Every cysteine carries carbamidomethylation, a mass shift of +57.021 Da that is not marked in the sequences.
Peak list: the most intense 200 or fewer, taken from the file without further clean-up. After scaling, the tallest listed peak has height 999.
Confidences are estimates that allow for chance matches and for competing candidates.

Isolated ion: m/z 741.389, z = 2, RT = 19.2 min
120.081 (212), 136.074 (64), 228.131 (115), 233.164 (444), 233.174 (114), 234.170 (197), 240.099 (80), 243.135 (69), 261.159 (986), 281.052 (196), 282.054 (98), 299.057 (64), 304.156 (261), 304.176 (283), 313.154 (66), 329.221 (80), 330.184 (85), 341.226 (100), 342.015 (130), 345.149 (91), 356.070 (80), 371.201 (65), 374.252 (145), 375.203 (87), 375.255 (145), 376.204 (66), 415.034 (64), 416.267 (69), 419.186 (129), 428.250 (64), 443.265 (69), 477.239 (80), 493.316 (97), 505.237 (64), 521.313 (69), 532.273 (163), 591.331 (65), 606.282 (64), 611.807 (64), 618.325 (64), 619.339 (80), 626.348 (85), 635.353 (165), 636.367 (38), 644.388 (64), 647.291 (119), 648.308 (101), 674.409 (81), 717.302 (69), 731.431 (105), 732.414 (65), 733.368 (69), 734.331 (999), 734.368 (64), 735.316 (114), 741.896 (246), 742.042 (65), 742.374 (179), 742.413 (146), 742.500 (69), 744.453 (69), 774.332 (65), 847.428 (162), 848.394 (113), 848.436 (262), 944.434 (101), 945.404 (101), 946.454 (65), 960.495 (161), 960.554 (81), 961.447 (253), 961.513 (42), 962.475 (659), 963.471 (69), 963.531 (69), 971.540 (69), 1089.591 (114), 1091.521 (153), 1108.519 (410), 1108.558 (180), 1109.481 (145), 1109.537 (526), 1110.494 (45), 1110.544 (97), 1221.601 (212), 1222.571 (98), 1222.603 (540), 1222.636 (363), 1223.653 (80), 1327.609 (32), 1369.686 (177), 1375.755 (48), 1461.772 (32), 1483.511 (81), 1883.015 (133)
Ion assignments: [(120.08, "Imm-F"), (233.16, "a2"), (261.16, "b2"), (304.16, "y2"), (375.20, "internal-LFN"), (419.19, "y3"), (493.32, "a4"), (521.31, "b4"), (532.27, "y4"), (618.33, "b5-NH3"), (635.35, "b5"), (647.29, "y5"), (717.30, "y6-NH3"), (734.33, "y6"), (847.43, "y7"), (944.43, "y8-NH3"), (961.45, "y8"), (1091.52, "y9-NH3"), (1108.52, "y9"), (1221.60, "y10")]
Likeliest peptide: IFLFNLSDLDER
Certainty: firm
Other candidates: nothing close
Modifications: none | Chemical formula: C68H104N16O21 | Calculated monoisotopic mass: 1480.7562 Da | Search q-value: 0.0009 | Neutral mass: 1480.763 Da | Residues whose order the peaks leave open: I1-F2, E11-R12

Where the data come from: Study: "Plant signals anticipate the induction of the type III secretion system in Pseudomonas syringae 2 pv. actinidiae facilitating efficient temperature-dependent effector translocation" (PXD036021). The sample analysed here came from Pseudomonas syringae. Culture supernatants concentrated (3 kDa), acetone precipitated, solubilized in urea/thiourea/CHAPS, trypsin digested; micro-LC C18, TripleTOF 5600+, DDA and DIA (SWATH) label-free. Enzyme: trypsin. Spectra were acquired on TripleTOF 5600.